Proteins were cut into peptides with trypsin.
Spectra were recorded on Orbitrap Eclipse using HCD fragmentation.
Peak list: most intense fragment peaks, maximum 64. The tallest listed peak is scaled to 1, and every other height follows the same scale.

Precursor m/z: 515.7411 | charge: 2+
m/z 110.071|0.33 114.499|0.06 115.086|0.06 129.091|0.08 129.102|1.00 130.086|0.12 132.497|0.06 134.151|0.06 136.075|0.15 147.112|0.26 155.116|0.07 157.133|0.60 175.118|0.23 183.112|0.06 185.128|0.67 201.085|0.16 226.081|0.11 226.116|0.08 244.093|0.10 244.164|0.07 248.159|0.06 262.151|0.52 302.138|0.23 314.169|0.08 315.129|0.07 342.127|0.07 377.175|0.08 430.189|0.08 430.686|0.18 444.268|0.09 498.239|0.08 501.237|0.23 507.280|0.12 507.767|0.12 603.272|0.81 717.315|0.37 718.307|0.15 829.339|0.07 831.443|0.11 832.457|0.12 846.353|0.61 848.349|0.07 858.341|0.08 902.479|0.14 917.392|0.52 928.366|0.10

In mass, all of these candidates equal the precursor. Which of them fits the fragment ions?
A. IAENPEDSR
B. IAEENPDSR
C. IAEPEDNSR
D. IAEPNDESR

A, that is, IAENPEDSR. Matched b and y ions per candidate: 10 for A, 8 for B, 7 for C and 7 for D.

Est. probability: 99%
Explained peaks:
* 157.133 = a2
* 175.118 = y1
* 185.128 = b2
* 201.085 = internal-AE
* 226.081 = internal-EN-H2O
* 244.093 = internal-EN
* 262.151 = y2
* 302.138 = y5++
* 314.169 = b3
* 315.129 = internal-AEN
* 342.127 = internal-PED
* 377.175 = y3
* 603.272 = y5
* 717.315 = y6
* 829.339 = y7-NH3
* 846.353 = y7
* 917.392 = y8